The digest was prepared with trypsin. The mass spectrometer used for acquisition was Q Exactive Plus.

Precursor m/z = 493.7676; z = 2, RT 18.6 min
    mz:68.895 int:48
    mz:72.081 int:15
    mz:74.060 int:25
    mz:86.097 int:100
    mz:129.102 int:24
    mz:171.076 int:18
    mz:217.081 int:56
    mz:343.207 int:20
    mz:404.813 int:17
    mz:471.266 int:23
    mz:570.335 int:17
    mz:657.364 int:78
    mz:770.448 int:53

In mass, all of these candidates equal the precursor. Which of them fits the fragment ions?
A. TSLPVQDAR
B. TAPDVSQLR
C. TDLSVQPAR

Which one? C, TDLSVQPAR. Matched b and y ions per candidate: 0 for A, 0 for B and 6 for C.

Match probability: 0.99
Ion assignments:
  86.10 L/I immonium
  657.36 y6
  217.08 b2
  770.45 y7
  74.06 a1
  471.27 y4
  343.21 y3
  570.34 y5
  72.08 V immonium